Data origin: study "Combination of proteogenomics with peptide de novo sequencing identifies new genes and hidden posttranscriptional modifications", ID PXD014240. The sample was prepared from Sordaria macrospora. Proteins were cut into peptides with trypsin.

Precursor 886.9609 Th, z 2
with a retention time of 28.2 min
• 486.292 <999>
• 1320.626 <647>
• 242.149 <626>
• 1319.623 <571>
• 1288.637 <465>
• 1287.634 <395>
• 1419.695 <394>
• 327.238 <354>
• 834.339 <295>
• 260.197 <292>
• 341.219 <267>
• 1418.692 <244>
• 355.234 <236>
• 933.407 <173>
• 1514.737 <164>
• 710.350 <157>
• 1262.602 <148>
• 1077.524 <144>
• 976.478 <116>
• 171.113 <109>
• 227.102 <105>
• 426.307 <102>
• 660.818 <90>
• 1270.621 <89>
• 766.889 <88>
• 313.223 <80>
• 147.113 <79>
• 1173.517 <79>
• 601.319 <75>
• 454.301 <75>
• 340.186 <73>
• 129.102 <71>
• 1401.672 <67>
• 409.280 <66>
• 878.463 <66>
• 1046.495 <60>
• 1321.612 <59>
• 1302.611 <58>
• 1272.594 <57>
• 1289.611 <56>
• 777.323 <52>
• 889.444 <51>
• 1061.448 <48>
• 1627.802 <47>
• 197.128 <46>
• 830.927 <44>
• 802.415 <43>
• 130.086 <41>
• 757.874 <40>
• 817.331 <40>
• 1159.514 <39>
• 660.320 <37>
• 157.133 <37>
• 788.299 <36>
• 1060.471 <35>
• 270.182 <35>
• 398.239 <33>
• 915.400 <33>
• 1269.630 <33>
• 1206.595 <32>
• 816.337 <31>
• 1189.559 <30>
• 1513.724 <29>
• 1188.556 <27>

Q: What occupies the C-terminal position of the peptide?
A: Lysine, symbol K.

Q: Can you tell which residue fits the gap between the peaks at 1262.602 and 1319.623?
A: Difference 57.021, in line with glycine (G) (residue mass 57.021).

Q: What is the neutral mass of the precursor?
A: Applying (m/z − 1.00728) × 2 yields 1771.907 Da.

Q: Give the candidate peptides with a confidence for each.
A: LGAIVGGQTSC[Carbamidomethyl]KDPEIK
Match confidence: 99%

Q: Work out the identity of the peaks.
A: 129.10 [y1-H2O] | 130.09 [y1-NH3] | 147.11 [y1] | 171.11 [b2] | 227.10 [int PE] | 242.15 [b3] | 260.20 [y2] | 270.18 [int IVG] | 327.24 [a4] | 340.19 [int PEI] | 341.22 [int GAIV] | 355.23 [b4] | 426.31 [a5] | 454.30 [b5] | 486.29 [y4] | 601.32 [y5] | 660.32 [y12^2+] | 757.87 [y14-NH3^2+] | 889.44 [y7] | 976.48 [y8] | 1077.52 [y9] | 1188.56 [y10-NH3] | 1189.56 [y10-NH3 iso1] | 1262.60 [y11] | 1269.63 [b13-H2O] | 1287.63 [b13] | 1288.64 [b13 iso1] | 1319.62 [y12] | 1320.63 [y12 iso1] | 1401.67 [y13-NH3] | 1418.69 [y13] | 1419.70 [y13 iso1] | 1513.72 [b15] | 1514.74 [y14-NH3]

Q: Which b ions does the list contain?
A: b2, b3, b4, b5, b13 and b15.